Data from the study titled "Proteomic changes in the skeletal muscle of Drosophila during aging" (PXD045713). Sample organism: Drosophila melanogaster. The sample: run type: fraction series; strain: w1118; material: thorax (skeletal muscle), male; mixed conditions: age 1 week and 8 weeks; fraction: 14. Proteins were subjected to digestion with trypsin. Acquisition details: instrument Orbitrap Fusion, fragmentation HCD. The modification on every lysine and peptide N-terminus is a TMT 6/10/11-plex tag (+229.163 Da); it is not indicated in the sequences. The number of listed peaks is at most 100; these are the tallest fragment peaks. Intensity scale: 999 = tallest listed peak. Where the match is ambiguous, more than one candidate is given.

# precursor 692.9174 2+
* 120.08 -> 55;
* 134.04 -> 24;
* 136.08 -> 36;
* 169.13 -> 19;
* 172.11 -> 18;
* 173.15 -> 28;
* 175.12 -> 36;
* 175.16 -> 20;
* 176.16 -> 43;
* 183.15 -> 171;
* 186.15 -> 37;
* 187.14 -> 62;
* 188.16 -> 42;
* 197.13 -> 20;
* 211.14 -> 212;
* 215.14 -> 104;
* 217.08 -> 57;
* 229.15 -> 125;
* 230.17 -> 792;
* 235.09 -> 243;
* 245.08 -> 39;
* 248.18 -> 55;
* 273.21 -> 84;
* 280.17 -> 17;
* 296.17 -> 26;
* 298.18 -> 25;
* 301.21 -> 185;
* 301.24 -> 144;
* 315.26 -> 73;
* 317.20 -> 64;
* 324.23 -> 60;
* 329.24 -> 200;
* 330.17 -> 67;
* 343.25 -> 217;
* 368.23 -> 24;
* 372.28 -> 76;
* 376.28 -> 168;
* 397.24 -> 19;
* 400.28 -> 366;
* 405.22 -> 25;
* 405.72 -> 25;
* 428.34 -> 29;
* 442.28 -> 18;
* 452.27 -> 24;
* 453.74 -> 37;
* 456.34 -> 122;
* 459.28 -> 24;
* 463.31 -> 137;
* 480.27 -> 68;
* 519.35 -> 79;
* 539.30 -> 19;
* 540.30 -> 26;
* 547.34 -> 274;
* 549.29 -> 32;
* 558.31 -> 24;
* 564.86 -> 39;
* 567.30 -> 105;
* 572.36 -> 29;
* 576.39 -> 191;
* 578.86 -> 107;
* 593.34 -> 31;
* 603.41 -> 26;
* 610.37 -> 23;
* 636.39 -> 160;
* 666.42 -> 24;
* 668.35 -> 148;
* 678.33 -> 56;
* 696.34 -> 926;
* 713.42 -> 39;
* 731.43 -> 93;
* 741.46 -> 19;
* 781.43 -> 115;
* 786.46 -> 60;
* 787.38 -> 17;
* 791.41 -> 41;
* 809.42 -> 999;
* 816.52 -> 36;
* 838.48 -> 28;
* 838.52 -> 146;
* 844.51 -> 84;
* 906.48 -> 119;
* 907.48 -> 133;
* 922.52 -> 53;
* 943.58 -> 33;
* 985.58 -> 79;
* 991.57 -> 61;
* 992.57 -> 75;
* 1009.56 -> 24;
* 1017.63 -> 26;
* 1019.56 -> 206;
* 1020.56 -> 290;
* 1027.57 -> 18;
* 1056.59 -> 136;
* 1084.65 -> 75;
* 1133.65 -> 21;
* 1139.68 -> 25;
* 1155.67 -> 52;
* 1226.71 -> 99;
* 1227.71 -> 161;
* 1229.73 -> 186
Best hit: VAFFDISK
Reliability: firm
Mods: only the fixed ones
Formula: C61[13C]8H107N11[15N]2O16
Calculated monoisotopic mass: 1383.8168 Da
Share of listed intensity explained: 26%
Bond coverage: 6 of 7
Precursor neutral mass: 1383.820 Da
Residues the ladder does not order: F4-D5
Peak annotations:
m/z 120.08: immonium F
m/z 230.17: tag ion
m/z 301.24: a1
m/z 329.24: b1
m/z 372.28: a2
m/z 376.28: y1
m/z 400.28: b2
m/z 463.31: y2
m/z 519.35: a3
m/z 547.34: b3
m/z 576.39: y3
m/z 838.48: y5
m/z 922.52: b6
m/z 1009.56: b7
m/z 1056.59: y7